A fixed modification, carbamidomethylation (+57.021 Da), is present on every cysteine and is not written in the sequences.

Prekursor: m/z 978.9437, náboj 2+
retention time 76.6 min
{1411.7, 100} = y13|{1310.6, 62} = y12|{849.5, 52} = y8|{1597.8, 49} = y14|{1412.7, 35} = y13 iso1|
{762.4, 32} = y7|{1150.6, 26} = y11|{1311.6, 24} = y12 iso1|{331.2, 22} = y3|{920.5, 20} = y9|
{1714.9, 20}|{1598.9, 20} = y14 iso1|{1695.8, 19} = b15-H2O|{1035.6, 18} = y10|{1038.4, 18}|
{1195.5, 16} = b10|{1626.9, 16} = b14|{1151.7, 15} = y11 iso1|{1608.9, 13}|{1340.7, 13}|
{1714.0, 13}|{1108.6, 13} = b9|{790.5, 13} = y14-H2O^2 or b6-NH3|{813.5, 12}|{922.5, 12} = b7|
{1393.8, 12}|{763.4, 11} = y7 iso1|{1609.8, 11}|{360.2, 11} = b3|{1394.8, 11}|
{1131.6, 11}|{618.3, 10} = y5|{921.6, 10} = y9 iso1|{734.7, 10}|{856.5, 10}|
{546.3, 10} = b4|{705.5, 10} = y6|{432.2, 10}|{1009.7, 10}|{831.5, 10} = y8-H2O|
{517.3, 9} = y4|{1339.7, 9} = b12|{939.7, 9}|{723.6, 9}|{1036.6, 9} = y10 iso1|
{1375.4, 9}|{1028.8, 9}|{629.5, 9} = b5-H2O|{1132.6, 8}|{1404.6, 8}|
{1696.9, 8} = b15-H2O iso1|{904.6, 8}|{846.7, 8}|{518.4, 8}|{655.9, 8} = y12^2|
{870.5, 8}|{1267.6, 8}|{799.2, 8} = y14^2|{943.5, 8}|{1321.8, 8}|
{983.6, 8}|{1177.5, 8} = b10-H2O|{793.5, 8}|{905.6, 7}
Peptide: VFIWTCDDASGSTWSPK
Assignment confidence: confident, 99%
Not ruled out: -
PTMs: only the fixed ones
Formula: C88H125N21O28S
Theoretical neutral mass: 1955.8724 Da
Precursor mass error: +0.2 ppm
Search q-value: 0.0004
Neutral mass: 1955.873 Da

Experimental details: Species of origin: Ovis aries. Recorded for this sample: strain: Ile-de-France; material: granulosa cells from preovulatory follicles; fraction: gel band 3. Cleaved with trypsin. Instrument used: LTQ Orbitrap Velos. Low-resolution MS/MS; allow 0.5 m/z on fragment masses.